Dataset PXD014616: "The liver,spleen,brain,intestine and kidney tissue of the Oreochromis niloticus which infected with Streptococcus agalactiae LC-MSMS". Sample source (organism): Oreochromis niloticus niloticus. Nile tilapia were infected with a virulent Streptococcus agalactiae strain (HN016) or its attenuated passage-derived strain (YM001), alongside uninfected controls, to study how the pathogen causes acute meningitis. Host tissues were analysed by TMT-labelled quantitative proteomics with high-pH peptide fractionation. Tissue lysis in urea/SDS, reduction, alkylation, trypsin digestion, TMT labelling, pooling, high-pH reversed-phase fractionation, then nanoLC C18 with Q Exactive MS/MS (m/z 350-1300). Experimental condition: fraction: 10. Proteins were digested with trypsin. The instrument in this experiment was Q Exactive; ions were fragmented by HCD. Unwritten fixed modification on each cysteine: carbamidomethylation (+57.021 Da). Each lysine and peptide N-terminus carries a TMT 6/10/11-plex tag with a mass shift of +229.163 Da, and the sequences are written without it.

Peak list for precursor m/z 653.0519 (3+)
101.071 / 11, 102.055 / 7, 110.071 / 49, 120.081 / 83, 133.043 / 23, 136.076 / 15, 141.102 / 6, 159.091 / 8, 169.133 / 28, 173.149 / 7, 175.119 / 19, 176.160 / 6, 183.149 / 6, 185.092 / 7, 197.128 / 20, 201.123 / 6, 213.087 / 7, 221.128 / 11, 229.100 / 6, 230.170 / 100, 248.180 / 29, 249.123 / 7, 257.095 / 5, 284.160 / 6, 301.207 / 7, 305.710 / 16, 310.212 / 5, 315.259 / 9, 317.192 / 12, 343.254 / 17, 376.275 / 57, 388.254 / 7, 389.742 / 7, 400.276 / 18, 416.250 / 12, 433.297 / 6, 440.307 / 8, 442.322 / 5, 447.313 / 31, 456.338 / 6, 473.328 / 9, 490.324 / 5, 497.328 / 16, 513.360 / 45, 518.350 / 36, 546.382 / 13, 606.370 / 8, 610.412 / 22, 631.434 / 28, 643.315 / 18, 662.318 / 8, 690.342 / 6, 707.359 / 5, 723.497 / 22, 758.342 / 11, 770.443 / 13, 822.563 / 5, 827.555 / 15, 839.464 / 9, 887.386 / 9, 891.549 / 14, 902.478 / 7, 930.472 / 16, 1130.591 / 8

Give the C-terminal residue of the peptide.
Lysine, i.e. K.

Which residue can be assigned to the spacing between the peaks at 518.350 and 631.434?
The difference is 113.084, which corresponds to leucine or isoleucine (L/I), residue mass 113.084.

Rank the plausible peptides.
PIGLCCISPVLAAK
Confidence in the match: 99%
Other candidates: none

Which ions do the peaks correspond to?
230.17 -> intact tag, 376.28 -> y1, 518.35 -> y3, 447.31 -> y2, 631.43 -> y4, 133.04 -> immonium C(cam), 610.41 -> b4, 497.33 -> b3, 930.47 -> b6, 827.56 -> y6, 770.44 -> b5, 440.31 -> b2, 1130.59 -> b8, 902.48 -> a6, 284.16 -> internal SPV, 310.21 -> internal PVL